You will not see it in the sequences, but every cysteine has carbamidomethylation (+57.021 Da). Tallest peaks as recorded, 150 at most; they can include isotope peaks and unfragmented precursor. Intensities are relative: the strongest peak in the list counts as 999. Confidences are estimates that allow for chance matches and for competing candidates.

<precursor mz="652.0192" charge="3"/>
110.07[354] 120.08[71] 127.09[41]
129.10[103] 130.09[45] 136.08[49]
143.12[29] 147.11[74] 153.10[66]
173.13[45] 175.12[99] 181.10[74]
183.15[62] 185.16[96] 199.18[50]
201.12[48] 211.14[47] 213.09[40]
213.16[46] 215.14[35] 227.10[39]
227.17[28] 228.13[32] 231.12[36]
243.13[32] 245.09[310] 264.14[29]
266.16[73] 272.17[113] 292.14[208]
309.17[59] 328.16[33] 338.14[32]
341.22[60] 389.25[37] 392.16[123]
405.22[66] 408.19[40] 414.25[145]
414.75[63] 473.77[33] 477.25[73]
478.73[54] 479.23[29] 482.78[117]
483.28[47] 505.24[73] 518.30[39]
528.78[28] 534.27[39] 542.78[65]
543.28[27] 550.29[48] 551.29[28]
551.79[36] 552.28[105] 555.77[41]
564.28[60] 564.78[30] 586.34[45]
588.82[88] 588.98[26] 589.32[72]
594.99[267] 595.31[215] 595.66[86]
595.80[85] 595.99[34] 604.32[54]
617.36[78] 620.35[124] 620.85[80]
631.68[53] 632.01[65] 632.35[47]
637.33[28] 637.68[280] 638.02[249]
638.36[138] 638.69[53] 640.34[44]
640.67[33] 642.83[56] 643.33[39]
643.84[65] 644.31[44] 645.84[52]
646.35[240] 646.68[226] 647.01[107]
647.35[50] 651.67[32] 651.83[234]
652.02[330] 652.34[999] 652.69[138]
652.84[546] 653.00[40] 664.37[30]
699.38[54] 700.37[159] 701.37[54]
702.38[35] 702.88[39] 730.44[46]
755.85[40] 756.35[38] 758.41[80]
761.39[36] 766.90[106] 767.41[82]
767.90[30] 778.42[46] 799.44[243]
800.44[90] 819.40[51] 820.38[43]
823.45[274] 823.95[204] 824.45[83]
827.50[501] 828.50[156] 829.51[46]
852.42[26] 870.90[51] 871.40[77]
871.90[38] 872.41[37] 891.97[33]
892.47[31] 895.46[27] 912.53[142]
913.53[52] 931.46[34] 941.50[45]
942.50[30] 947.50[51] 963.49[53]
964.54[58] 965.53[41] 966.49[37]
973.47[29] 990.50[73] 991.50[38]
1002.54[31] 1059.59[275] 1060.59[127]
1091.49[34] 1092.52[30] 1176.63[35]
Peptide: (+43.01)-KHLEINPDHPIVETLR
Assignment confidence: 0.98
Calculated mass: 1953.0432 Da
Precursor mass error: -3.8 ppm
Cleavages seen: 12 of 15
Species: Homo sapiens
Precursor neutral mass: 1953.036 Da
What each peak is: 175.12 is y1 +R | 389.25 is y3 +TL | 518.30 is y4 +E | 617.36 is y5 +V | 730.44 is y6 +I | 827.50 is y7 +P | 414.25 is y7(2+) | 482.78 is y8(2+) +H | 1176.63 is y10 +PD | 588.82 is y10(2+) | 645.84 is y11(2+) +N | 766.90 is y13(2+) +EI | 823.45 is y14(2+) +L | 891.97 is y15(2+) +H | 594.99 is y15(3+) | 309.17 is b2 +(+43.01)-KH | 664.37 is b5 +LEI | 778.42 is b6 +N | 990.50 is b8 +PD | 564.28 is b9(2+) +H | 473.77 is y8-H2O(2+) | 637.33 is y11-NH3(2+) | 292.14 is b2-NH3 | 405.22 is b3-NH3 | 534.27 is b4-NH3 | 761.39 is b6-NH3 | 973.47 is b8-NH3 | 555.77 is b9-NH3(2+) | 646.35 is precursor-NH3(3+) | 652.02 is precursor(3+) | 110.07 is H immonium | 414.75 is y7(2+) iso1 | 483.28 is y8(2+) iso1 | 564.78 is b9(2+) iso1 | 589.32 is y10(2+) iso1 | 646.68 is precursor-NH3(3+) iso1 | 647.01 is precursor-NH3(3+) iso2 | 647.35 is precursor-NH3(3+) iso3 | 767.41 is y13(2+) iso1 | 767.90 is y13(2+) iso2 | 823.95 is y14(2+) iso1 | 824.45 is y14(2+) iso2 | 828.50 is y7 iso1 | 829.51 is y7 iso2 | 892.47 is y15(2+) iso1 | 991.50 is b8 iso1

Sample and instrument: Origin (species): Homo sapiens. Sample conditions: material: cell line; strain: 59M. Enzyme used for proteolysis: trypsin. How were the ions fragmented? By HCD.